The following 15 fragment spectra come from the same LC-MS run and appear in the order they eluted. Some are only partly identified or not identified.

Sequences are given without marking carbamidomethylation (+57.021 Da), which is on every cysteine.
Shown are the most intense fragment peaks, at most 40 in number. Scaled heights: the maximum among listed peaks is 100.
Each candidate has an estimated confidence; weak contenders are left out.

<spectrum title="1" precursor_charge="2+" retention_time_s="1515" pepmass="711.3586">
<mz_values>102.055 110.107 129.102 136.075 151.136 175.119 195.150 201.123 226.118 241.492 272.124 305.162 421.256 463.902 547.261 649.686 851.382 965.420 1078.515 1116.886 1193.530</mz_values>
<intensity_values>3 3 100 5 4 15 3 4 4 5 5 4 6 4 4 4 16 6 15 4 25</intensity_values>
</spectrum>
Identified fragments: immonium E = 102.06, y_1 = 175.12, y_2-NH3 = 305.16, y_3 = 421.26, y_7 = 851.38, y_8 = 965.42, y_9 = 1078.52, y_10 = 1193.53
Candidate: VKDLNGEEDVFR selected as M+1 (prob. 98%)
Elemental formula: C61H97N17O22 | Monoisotopic mass: 1419.6994 Da

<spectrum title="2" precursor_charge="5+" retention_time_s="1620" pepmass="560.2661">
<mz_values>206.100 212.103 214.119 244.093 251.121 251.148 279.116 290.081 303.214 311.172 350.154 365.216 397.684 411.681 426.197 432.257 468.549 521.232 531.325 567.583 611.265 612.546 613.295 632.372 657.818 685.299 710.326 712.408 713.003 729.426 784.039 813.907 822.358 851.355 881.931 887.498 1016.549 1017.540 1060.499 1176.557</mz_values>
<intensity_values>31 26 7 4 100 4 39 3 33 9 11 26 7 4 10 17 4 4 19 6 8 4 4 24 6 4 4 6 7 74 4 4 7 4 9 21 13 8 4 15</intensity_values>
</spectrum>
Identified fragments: int PN = 212.10, int NV = 214.12, int DQ = 244.09, a_2 = 251.12, b_2 = 279.12, int CE = 290.08, y_2 = 303.21, int PNV = 311.17, b_3 = 350.15, y_6++ = 365.22, int PNVD = 426.20, y_3 = 432.26, y_4 = 531.33, y_5 = 632.37, int PNVDQM = 685.30, y_18+++ = 713.00, y_6 = 729.43, y_20+++ = 784.04, y_15++ = 881.93, y_8 = 887.50, y_10 = 1176.56
Candidate: MFAPNVDQMHVVNHCEGTPTVEKR selected as M+1 (prob. 98%)
Elemental formula: C118H186N36O37S3 | Monoisotopic mass: 2795.2942 Da | From protein: Glutamine amidotransferase-like class 1 domain-containing protein 3, mitochondrial (LOC106612300, A0A1S3SWU6) | Protein's organism: Salmo salar

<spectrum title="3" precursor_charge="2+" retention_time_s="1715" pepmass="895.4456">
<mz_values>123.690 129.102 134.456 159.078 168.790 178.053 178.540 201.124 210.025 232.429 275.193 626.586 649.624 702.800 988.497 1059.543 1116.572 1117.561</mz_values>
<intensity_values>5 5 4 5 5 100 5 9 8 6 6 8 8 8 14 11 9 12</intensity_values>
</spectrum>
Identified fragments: b_2 = 201.12, y_9 = 988.50, y_10 = 1059.54, y_11 = 1116.57
Candidate: SLAGSAAN[Deamidated]GAGDQGELITR selected as M+1 (prob. 35%); SLAGSAANGAGDQGELITR selected as M+2 (prob. 25%)

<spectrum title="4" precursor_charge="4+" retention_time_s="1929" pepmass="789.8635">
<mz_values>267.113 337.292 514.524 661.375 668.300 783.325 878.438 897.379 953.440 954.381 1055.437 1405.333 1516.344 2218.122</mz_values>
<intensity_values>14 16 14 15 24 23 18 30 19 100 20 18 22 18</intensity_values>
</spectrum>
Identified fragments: y_5 = 668.30, y_6 = 783.33, y_8 = 954.38, y_9 = 1055.44
Candidate: SDKNFHWLIKDDVDTTANTGNDNTYDR selected as M+1 (prob. 60%)

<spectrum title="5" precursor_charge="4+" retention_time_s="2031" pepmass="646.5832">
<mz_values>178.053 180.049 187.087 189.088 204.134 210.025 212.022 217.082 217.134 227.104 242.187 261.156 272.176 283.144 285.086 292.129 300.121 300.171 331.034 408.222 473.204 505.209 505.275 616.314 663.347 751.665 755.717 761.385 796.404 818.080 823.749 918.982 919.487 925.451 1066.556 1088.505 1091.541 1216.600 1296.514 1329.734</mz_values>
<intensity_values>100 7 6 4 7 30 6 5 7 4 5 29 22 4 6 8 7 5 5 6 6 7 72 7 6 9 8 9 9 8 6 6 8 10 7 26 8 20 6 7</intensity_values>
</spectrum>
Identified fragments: int DT-CO = 189.09, y_2 = 204.13, int DT = 217.08, int LK = 242.19, y_3 = 261.16, a_2 = 272.18, int YQ = 292.13, b_2 = 300.17, y_4 = 408.22, y_5 = 505.28, y_6-NH3 = 616.31, y_19+++ = 761.39, y_7 = 796.40, y_15++ = 918.98, y_15++ isotope = 919.49, y_8 = 925.45, y_9 = 1088.51, y_10 = 1216.60
Candidate: IWDTTQKEHLLKYEYQPFGGK selected as M+2 (prob. 98%)
Elemental formula: C121H177N29O34 | Monoisotopic mass: 2580.3013 Da

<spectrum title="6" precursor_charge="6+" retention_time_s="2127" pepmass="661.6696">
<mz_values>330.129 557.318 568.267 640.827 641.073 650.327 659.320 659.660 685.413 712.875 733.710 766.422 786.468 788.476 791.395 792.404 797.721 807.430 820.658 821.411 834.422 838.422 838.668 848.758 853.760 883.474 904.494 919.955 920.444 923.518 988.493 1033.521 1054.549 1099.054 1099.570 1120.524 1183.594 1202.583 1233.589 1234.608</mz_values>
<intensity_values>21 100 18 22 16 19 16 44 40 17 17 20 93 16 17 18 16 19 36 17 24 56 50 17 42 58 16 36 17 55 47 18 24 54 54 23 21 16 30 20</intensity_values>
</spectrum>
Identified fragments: int AEE = 330.13, y_4 = 557.32, y_17+++ = 659.32, y_17+++ isotope = 659.66, y_5 = 685.41, y_12++ = 712.88, y_6 = 786.47, y_21+++ = 797.72, y_22+++ = 821.41, y_14++ = 834.42, y_23+++ = 853.76, y_16++ = 919.96, y_7 = 923.52, y_17++ = 988.49, y_8 = 1054.55, y_9 = 1183.59
Candidate: AVAEELATERGYLPAASEKHGNWGAGLEMHTKPWVR selected as M+3 (prob. 90%)
Elemental formula: C176H269N51O52S | Monoisotopic mass: 3960.9693 Da | From protein: Betaine--homocysteine S-methyltransferase 1 (bhmt, B5DGE7) | Protein's organism: Salmo salar

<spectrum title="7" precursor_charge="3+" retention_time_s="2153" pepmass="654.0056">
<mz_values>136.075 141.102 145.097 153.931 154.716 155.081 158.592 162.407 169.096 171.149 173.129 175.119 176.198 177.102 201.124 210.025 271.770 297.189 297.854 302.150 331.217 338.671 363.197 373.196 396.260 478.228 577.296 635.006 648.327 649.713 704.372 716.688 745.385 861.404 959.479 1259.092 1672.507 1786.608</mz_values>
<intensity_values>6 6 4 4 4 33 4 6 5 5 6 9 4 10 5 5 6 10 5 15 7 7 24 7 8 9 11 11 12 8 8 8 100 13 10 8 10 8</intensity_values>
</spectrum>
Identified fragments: int PA-CO = 141.10, a_2 = 145.10, b_2-H2O = 155.08, int PA = 169.10, y_1 = 175.12, int PGF = 302.15, y_3 = 363.20, y_7++ = 373.20, int PAKV = 396.26, y_4 = 478.23, y_5 = 577.30, y_6 = 648.33, y_7 = 745.39, y_9 = 959.48
Candidate: ATPGFPAKVMVDPAVDTSR selected as M+1 (prob. 90%)
Elemental formula: C86H139N23O27S | Monoisotopic mass: 1957.9931 Da | From protein: Filamin-B isoform X1 (flnba, A0ABM3DS75) | Protein's organism: Salmo salar

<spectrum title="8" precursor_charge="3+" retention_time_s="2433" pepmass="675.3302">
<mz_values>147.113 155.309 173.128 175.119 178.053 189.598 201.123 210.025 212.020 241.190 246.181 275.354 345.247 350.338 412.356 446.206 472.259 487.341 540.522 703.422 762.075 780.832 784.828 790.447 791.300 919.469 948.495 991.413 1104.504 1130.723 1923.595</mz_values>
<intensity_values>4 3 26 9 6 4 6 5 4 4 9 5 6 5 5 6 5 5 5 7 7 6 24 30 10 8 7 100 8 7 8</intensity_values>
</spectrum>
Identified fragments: y_1 = 147.11, y_3++ = 173.13, b_2 = 201.12, y_2 = 246.18, y_3 = 345.25, y_7 = 703.42, y_8 = 790.45, b_9 = 991.41, b_10 = 1104.50
Candidate: SIDREMSGDLESGMVAVVK selected as M+1 (prob. 99%)
Elemental formula: C83H143N23O31S2 | Monoisotopic mass: 2021.9762 Da

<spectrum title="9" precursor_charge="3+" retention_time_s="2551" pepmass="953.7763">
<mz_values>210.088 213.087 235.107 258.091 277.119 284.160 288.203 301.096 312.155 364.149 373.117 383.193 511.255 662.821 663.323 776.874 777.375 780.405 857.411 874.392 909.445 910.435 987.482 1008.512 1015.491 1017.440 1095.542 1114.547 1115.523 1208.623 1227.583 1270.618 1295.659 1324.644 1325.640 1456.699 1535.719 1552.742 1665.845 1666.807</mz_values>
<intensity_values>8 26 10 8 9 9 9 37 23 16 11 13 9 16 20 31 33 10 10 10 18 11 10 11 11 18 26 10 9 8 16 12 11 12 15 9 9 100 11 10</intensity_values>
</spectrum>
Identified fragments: int PD = 213.09, int SF = 235.11, int CP = 258.09, int FE = 277.12, b_3-H2O = 301.10, int PDV = 312.16, int SFE = 364.15, int CPD = 373.12, int PDVA = 383.19, int PDVAQ = 511.26, y_13++ = 776.87, y_13++ isotope = 777.38, y_6 = 780.41, y_7 = 909.45, y_8 = 1008.51, y_9 = 1095.54, y_19++ = 1114.55, y_10 = 1208.62, y_11 = 1295.66, y_13-NH3 = 1535.72, y_13 = 1552.74
Candidate: ASCPDVAQSFEIPCSLSVENERYAK selected as M+2 (prob. 90%)
Elemental formula: C121H189N33O43S2 | Monoisotopic mass: 2856.3058 Da

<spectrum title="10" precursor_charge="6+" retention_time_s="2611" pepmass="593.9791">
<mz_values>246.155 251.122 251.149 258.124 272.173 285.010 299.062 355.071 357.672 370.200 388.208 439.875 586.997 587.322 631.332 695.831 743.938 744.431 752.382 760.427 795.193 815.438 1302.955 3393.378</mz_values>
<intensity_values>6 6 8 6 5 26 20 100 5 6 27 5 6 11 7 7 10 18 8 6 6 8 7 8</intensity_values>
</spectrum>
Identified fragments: b_2 = 251.15, b_3-H2O = 370.20, b_3 = 388.21, b_6 = 631.33, b_8 = 815.44
Candidate: LHHVSGLAWIDEHTLVTTSHDASVKQWTLKF selected as M+2 (prob. 60%)

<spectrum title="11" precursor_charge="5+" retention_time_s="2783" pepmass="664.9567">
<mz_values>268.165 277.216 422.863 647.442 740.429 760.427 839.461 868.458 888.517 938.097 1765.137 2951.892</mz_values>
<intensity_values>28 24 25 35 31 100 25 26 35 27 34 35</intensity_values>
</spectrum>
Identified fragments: b_3-H2O = 268.17, y_8 = 760.43, y_16++ = 839.46, y_24+++ = 868.46, y_9 = 888.52
Candidate: AITVFSPDGHLFQVEYAQEAVKKGSTAVGIR selected as M+2 (prob. 60%)

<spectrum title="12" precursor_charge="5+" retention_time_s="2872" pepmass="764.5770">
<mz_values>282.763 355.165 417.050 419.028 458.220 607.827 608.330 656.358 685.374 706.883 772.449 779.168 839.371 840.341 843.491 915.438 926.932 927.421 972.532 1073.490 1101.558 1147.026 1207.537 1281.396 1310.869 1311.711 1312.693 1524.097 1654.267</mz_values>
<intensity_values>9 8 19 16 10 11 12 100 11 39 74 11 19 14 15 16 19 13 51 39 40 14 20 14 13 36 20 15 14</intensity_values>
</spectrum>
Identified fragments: y_11++ = 607.83, y_11++ isotope = 608.33, y_12++ = 656.36, y_13++ = 706.88, y_7 = 772.45, b_7 = 839.37, y_8 = 843.49, b_17++ = 926.93, y_9 = 972.53, y_12 = 1311.71
Candidate: VDKSDYMVGSYGPRPAEYEFLTPLEEAPKGMLAR selected as M+2 (prob. 90%)
Elemental formula: C171H262N42O53S2 | Monoisotopic mass: 3815.8539 Da

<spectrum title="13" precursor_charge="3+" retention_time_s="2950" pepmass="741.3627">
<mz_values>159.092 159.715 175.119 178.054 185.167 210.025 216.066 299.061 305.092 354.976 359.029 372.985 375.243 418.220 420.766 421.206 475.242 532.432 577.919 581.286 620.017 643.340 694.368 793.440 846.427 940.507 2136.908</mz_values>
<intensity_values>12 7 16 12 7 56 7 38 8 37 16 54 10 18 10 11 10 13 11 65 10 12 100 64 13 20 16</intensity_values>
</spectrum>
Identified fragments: immonium W = 159.09, y_1 = 175.12, y_3 = 418.22, b_3 = 421.21, y_4 = 581.29, y_5 = 694.37, y_6 = 793.44, y_7 = 940.51
Candidate: EYKAVFQEDGNFVIYGWR selected as M+1 (prob. 90%)
Elemental formula: C105H145N25O29 | Monoisotopic mass: 2220.0640 Da | From protein: Mannose-specific lectin (LOC106597230, A0A1S3QW80) | Protein's organism: Salmo salar

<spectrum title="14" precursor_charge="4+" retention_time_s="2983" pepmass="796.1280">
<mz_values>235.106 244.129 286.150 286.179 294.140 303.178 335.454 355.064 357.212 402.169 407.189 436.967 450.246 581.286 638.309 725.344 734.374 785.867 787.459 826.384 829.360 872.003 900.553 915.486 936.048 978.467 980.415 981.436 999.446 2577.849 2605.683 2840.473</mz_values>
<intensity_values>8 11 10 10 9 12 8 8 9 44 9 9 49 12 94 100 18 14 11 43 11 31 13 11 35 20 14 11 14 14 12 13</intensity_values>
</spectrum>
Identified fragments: int AY = 235.11, int KD = 244.13, y_2-NH3 = 286.15, b_3 = 286.18, y_2 = 303.18, b_4 = 357.21, int KDY = 407.19, y_3 = 450.25, y_4 = 581.29, y_5 = 638.31, y_6 = 725.34, b_13++ = 734.37, y_7 = 826.38, b_9-H2O = 915.49, y_9-H2O = 980.42
Candidate: AITAAYVKDYEKNLEEDIDGDTSGMFQR selected as M+2 (prob. 90%)
Elemental formula: C137H211N35O50S | Monoisotopic mass: 3178.4765 Da | From protein: Annexin (anxa4, A0A1S3L6C5) | Protein's organism: Salmo salar

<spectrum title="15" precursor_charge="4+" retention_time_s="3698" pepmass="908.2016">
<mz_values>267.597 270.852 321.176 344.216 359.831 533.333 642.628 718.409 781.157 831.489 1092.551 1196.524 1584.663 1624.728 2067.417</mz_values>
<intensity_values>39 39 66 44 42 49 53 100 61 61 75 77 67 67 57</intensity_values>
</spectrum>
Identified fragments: y_3 = 321.18, y_5 = 533.33, y_7 = 718.41, y_8 = 831.49, y_10 = 1092.55
Candidate: LGVYDIDNRSVDLKDDDFLGGVECTLGQIVSSK selected as M+2 (prob. 55%)

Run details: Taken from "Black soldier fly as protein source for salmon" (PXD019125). Derived from Salmo salar. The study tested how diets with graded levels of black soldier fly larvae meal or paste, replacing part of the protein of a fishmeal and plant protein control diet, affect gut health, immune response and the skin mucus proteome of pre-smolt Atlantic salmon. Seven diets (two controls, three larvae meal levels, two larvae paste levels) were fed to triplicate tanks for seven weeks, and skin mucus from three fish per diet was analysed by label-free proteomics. Skin mucus soluble protein (20 µg in PBS, pH 8 with ammonium bicarbonate) digested with trypsin overnight; nanoLC (Ultimate 3000) coupled to Q Exactive LC-MS/MS; MaxQuant label-free (MaxLFQ) quantification against salmon proteome. Conditions of this sample: material: skin mucus; time: 7 weeks of feeding. The proteins were cleaved with trypsin. Fragment spectra were generated by HCD and measured on Q Exactive.